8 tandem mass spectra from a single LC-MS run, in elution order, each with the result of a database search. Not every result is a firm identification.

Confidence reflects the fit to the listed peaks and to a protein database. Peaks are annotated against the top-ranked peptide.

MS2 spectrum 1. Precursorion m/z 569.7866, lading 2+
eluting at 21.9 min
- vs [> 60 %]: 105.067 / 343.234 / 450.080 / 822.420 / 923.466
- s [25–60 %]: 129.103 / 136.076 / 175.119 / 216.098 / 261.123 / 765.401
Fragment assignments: 175.119 [y1 +R], 765.401 [y6], 822.420 [y7 +G], 923.466 [y8 +T], 216.098 [b2 +SQ]
Likeliest peptide: SQTGPGEH(cam)LR
Confidence: 35%
Competing matches: SQTGPGE(cam)HLR (prob. 5%)

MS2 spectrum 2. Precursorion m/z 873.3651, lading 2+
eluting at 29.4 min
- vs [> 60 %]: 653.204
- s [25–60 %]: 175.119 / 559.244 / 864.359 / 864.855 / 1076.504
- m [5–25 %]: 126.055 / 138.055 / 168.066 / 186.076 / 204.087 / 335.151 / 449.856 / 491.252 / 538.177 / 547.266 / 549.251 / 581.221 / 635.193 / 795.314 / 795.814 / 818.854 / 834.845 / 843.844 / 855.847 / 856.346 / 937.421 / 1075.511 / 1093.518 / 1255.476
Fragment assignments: 175.119 [y1 +R], 335.151 [y2 +C(cam)], 491.252 [y3 +R], 1093.518 [y8], 547.266 [y8 2+], 538.177 [b4], 653.204 [b5 +D], 1255.476 [b10], 1075.511 [y8-H2O], 1076.504 [y8-NH3], 635.193 [b5-H2O], 864.359 [parent-H2O 2+], 864.855 [parent-NH3 2+]
Likeliest peptide: EEQEDPYLNDRC(cam)R and a sodium ion in place of a proton (+21.982 Da), position not fixed by the fragments
Confidence: 40%
Competing matches: nothing close

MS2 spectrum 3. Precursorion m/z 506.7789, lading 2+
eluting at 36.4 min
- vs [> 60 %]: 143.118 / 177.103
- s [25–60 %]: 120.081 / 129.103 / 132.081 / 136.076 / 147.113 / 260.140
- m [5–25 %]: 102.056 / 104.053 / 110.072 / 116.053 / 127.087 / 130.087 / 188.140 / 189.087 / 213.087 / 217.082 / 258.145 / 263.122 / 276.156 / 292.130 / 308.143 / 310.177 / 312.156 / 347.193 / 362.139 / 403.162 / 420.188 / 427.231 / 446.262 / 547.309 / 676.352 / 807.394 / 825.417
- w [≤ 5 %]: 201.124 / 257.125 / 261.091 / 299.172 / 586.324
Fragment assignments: 147.113 [y1 +K], 310.177 [y2 +Y], 586.324 [y4 +YI], 299.172 [b2 +(cam)-IQ], 427.231 [b3 +Q], 129.103 [y1-H2O], 130.087 [y1-NH3], 825.417 [y6-NH3], 143.118 [a1], 420.188 [internal QQY], 136.076 [imm(Y)]
Likeliest peptide: (cam)-IQQYIYK
Confidence: 45%
Competing matches: nothing close

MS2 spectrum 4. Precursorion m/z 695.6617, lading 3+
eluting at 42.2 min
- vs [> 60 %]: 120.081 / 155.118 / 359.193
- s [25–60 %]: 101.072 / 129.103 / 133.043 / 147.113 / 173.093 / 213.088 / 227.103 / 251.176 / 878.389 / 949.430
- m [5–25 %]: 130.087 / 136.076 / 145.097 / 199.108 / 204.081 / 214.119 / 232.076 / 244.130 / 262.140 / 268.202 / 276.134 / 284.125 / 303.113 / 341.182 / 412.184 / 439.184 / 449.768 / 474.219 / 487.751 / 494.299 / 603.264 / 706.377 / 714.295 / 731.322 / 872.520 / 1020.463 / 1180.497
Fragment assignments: 147.113 [y1 +K], 262.140 [y2 +D], 359.193 [y3 +P], 474.219 [y4 +D], 603.264 [y5 +E], 731.322 [y6 +Q], 878.389 [y7 +F], 949.430 [y8 +A], 1020.463 [y9 +A], 1180.497 [y10 +C(cam)], 268.202 [b2 +(+26)-LK], 494.299 [b4 +PE], 706.377 [b6 +PD], 129.103 [y1-H2O], 130.087 [y1-NH3], 244.130 [y2-H2O], 341.182 [y3-H2O], 714.295 [y6-NH3], 251.176 [b2-NH3], 199.108 [internal PE-CO], 204.081 [internal C(cam)A-CO], 213.088 [internal PD], 227.103 [internal PE], 232.076 [internal C(cam)A], 276.134 [internal FQ], 284.125 [internal PDA], 303.113 [internal C(cam)AA], 412.184 [internal PDAQ], 439.184 [internal PEPD], 101.072 [imm(Q)], 120.081 [imm(F)], 133.043 [imm(C(cam))]
Likeliest peptide: (+26)-LKPEPDAQC(cam)AAFQEDPDK
Confidence: 85%
Competing matches: nothing close
Calculated mass: 2083.9521 Da

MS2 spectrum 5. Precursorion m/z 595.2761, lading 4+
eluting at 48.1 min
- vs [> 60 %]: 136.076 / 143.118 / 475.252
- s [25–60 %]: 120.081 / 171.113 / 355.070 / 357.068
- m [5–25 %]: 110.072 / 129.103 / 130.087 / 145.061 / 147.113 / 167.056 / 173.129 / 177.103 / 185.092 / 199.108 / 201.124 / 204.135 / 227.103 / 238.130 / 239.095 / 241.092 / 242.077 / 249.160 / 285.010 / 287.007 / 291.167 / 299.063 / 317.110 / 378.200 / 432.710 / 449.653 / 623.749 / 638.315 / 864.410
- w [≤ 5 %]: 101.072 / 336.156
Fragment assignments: 147.113 [y1 +K], 204.135 [y2 +G], 291.167 [y3 +S], 378.200 [y4 +S], 475.252 [y5 +P], 238.130 [y5 2+], 638.315 [y6 +Y], 864.410 [y8 +PE], 432.710 [y8 2+], 171.113 [b2 +GL], 129.103 [y1-H2O], 130.087 [y1-NH3], 143.118 [a2], 145.061 [internal GS], 185.092 [internal PS], 199.108 [internal PE-CO], 227.103 [internal PE], 317.110 [internal GSDG], 110.072 [imm(H)], 120.081 [imm(F)], 136.076 [imm(Y)]
Likeliest peptide: GLGSDGFTDSHHFGVPEYPSSGK
Confidence: 90%
Competing matches: nothing close
Calculated mass: 2377.0611 Da

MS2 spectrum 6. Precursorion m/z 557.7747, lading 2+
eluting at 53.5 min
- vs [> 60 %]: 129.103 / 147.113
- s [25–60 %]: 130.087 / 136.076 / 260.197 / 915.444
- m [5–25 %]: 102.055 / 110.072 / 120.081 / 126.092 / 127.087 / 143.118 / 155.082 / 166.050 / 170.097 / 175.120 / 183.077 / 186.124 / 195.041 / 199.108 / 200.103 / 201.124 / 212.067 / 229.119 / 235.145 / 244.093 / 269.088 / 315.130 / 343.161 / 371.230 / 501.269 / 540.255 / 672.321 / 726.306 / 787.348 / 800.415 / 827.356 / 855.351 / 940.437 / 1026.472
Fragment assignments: 147.113 [y1 +K], 260.197 [y2 +L], 800.415 [y6], 915.444 [y7 +D], 200.103 [b2 +AQ], 315.130 [b3 +D], 726.306 [b6 +FLE(na)], 855.351 [b7 +E], 129.103 [y1-H2O], 130.087 [y1-NH3], 371.230 [y3-H2O], 1026.472 [y8-NH3], 183.077 [b2-NH3], 827.356 [a7], 244.093 [internal QD], 102.055 [imm(E)], 120.081 [imm(F)]
Likeliest peptide: AQDFLEELK plus a sodium ion in place of a proton (+21.982 Da), site not determined
Confidence: 90%
Competing matches: nothing close

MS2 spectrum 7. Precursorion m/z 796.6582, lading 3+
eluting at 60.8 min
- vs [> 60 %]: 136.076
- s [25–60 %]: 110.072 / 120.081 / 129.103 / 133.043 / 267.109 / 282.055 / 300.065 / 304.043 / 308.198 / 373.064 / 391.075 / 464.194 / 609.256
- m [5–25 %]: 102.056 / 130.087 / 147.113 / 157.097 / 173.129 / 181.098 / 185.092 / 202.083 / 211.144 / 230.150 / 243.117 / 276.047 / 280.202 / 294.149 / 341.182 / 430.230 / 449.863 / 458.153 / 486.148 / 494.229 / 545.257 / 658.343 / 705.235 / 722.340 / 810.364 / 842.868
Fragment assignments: 147.113 [y1 +K], 294.149 [y2 +M(ox)], 494.229 [y4 +AE], 609.256 [y5 +D], 722.340 [y6 +I], 304.043 [b2 +C(pyrocam)C(cam)], 391.075 [b3 +S], 705.235 [b6 +INS], 129.103 [y1-H2O], 130.087 [y1-NH3], 230.150 [y2-CH4SO], 430.230 [y4-CH4SO], 545.257 [y5-CH4SO], 658.343 [y6-CH4SO], 373.064 [b3-H2O], 486.148 [b4-H2O], 276.047 [a2], 308.198 [internal PPL], 102.056 [imm(E)], 133.043 [imm(C(cam))], 136.076 [imm(Y)]
Likeliest peptide: C(pyrocam)C(cam)SINSPPLYC(cam)DSEIDAEM(ox)K
Confidence: 40%
Competing matches: nothing close

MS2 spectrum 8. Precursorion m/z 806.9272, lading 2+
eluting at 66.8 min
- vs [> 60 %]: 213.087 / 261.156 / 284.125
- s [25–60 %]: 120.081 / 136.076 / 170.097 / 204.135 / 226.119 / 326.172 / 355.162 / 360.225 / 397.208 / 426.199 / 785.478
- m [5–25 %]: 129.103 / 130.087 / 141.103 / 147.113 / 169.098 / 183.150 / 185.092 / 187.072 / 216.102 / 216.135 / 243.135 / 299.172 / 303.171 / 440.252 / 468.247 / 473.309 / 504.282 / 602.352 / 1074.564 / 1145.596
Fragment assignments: no assignments
Likeliest peptide: no confident match

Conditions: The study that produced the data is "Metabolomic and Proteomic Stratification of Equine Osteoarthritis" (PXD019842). The sample is from Equus caballus. Sample conditions: material: synovial fluid; extract: ProteoMiner depleted. The digesting enzyme was trypsin. The data come from Q Exactive.